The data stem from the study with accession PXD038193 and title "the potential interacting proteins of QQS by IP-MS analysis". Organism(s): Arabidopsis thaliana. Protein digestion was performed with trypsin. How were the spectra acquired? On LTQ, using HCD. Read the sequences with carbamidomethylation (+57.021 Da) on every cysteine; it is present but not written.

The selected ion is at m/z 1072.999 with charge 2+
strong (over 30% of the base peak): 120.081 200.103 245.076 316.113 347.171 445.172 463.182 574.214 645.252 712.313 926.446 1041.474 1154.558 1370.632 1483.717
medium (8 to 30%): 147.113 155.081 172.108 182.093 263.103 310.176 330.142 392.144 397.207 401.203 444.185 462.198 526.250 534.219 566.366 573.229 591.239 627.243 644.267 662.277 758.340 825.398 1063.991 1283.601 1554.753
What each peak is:
mz,ion
147.113,y1 +K
310.176,y2 +Y
397.207,y3 +S
526.250,y4 +E
712.313,y6 +GE
825.398,y7 +L
926.446,y8 +T
1041.474,y9 +D
1154.558,y10 +L
1283.601,y11 +E
1370.632,y12 +S
1483.717,y13 +I
1554.753,y14 +A
200.103,b2 +QA
347.171,b3 +F
462.198,b4 +D
591.239,b5 +E
662.277,b6 +A
182.093,b2-18
330.142,b3-17
444.185,b4-18
445.172,b4-17
573.229,b5-18
574.214,b5-17
644.267,b6-18
645.252,b6-17
758.340,b7-17
172.108,a2
1063.991,p-18(2+)
245.076,int(DE)
263.103,int(FD)
316.113,int(DEA)
392.144,int(FDE)
401.203,int(EAIS)
463.182,int(AFDE)
120.081,immonium F
Peptide call: QAFDEAISELDTLGEESYK
Certainty: confident
Other contenders: nothing close
Elemental formula: C93H141N21O37 | Calculated monoisotopic mass: 2143.9797 Da | Intensity explained: 95% | Bonds covered: 16 of 18